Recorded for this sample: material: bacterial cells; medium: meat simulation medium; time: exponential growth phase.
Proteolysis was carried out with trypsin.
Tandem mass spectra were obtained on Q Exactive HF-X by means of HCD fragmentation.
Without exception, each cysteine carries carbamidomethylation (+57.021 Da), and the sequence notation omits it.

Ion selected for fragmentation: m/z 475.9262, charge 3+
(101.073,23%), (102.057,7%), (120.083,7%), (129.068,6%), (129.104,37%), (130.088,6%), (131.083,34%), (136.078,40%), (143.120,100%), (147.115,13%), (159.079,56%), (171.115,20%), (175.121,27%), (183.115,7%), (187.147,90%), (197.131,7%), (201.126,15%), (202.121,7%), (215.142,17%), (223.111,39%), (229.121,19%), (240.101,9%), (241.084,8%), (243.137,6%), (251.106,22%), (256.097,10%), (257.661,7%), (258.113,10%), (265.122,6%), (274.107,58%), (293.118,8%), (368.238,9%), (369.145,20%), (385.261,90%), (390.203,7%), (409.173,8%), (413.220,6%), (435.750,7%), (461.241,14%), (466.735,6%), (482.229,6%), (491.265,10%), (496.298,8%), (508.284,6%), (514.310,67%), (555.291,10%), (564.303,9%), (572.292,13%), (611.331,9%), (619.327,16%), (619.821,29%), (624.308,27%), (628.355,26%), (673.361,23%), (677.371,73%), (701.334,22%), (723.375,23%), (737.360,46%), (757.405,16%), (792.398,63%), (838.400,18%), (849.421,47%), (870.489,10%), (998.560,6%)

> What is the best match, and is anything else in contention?
GLQEQLENPNRK
How sure: 0.99

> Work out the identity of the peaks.
Imm-Q 101.073
Imm-E 102.057
y1-H2O 129.104
y1-NH3 130.088
a2 143.120
y1 147.115
b2 171.115
y4++ 257.661
y7++ 435.750
y8-NH3++ 491.265
y4 514.310
y9-H2O++ 555.291
y9++ 564.303
y5-NH3 611.331
y10-H2O++ 619.327
y10-NH3++ 619.821
y5 628.355
y6 757.405
y7 870.489
y8 998.560
Another precursor seems to contribute: TGDYEPIR/2 at m/z 475.74, with b2 159.079, y1 175.121, b3 274.107, y3 385.261, y5 677.371, y6 792.398, y7 849.421